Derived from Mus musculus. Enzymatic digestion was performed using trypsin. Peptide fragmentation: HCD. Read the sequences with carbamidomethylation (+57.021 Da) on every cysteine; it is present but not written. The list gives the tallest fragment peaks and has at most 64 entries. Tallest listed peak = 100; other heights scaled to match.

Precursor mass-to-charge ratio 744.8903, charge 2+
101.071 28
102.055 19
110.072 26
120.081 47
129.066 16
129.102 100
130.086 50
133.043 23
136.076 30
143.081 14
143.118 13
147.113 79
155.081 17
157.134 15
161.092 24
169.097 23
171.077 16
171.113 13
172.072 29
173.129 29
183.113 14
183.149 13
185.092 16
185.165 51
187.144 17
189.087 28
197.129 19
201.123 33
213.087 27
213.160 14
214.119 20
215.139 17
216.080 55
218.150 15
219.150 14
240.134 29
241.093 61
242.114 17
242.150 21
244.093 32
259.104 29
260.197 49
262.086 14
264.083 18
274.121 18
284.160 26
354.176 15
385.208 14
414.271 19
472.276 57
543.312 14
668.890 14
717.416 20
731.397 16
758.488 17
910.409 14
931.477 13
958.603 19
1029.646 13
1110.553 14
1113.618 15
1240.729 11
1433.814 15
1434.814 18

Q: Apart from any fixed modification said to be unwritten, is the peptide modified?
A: No modification to report.

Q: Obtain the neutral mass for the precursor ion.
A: (m/z − 1.00728) × 2 = 1487.766 Da.

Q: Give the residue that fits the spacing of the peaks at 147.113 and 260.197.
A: The match is leucine or isoleucine (L/I): gap 113.084, residue mass 113.084.

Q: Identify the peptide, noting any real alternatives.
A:
- NGSILCLSTAPDLK (very high, 99%)

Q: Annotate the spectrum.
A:
147.11	y1
260.20	y2
472.28	y4
543.31	y5
731.40	y7
172.07	b2
259.10	b3
129.10	y1-18
130.09	y1-17
241.09	b3-18
354.18	b4-18
133.04	imm C(cam)